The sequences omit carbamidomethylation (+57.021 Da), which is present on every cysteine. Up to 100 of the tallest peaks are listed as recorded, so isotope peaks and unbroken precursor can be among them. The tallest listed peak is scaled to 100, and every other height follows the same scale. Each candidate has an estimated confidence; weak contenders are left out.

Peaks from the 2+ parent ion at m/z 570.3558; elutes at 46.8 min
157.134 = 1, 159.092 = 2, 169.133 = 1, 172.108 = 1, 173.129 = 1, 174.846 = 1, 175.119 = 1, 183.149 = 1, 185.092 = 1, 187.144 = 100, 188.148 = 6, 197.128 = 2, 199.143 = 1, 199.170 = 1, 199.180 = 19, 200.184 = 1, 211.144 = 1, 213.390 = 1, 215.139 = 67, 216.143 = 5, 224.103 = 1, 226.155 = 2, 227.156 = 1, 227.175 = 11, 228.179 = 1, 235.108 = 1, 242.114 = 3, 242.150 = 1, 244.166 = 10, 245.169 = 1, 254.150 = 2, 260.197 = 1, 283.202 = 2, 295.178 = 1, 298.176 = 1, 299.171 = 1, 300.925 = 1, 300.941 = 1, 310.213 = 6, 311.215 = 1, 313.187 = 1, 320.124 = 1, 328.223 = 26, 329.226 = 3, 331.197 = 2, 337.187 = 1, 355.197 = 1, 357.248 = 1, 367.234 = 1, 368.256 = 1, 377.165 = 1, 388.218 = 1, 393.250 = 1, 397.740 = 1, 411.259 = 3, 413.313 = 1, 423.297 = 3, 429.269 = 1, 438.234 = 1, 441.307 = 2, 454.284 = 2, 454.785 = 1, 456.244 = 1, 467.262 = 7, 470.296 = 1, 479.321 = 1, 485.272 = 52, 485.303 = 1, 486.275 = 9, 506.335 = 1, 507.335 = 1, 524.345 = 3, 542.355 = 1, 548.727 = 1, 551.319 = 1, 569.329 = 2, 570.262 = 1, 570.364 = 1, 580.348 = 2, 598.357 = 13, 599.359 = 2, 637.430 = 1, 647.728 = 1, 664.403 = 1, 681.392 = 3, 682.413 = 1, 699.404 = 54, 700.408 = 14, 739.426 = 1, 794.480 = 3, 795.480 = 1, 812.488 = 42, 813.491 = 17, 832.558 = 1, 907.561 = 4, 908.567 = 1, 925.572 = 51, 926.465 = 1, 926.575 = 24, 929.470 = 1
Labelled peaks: 183.15 int(LP-CO), 185.09 int(SP), 187.14 a2+, 188.15 a2+ iso1, 197.13 b2-H2O+, 199.18 int(II-CO), 200.18 int(II-CO) iso1, 211.14 int(LP), 215.14 b2+, 216.14 b2+ iso1, 224.10 int(PGS-H2O), 226.16 y2-H2O+, 227.16 y2-H2O+ iso1, 227.18 int(II), 228.18 int(II) iso1, 242.11 int(PGS), 244.17 y2+, 245.17 y2+ iso1, 310.21 b3-H2O+, 311.22 b3-H2O+ iso1, 313.19 y3-H2O+, 328.22 b3+, 329.23 b3+ iso1, 331.20 y3+, 355.20 int(LPGS), 388.22 y4+, 397.74 y8-H2O++, 413.31 a4+, 423.30 b4-H2O+, 441.31 b4+, 454.28 y9-H2O++, 454.79 y9-H2O++ iso1, 467.26 y5-H2O+, 485.27 y5+, 486.28 y5+ iso1, 524.35 b5-H2O+, 542.36 b5+, 580.35 y6-H2O+, 598.36 y6+, 599.36 y6+ iso1, 637.43 b6-H2O+, 681.39 y7-H2O+, 699.40 y7+, 700.41 y7+ iso1, 794.48 y8-H2O+, 795.48 y8-H2O+ iso1, 812.49 y8+, 813.49 y8+ iso1, 907.56 y9-H2O+, 908.57 y9-H2O+ iso1, 925.57 y9+, 926.58 y9+ iso1
Proposed peptide: TIIITLPGSPK (confidence 0.99)
PTMs: none | Theoretical neutral mass: 1138.6962 Da | Error: +0.8 ppm | Matched intensity: 93% | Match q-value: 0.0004

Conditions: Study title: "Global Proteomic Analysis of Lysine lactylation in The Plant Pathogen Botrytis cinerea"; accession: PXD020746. Sample details: organism: Botrytis cinerea; strain: B05.10; material: mycelium; genotype: wild type; medium: YEPD; extract: anti-lactyllysine enriched tryptic peptides. Digest: trypsin. These are HCD spectra acquired on Q Exactive HF.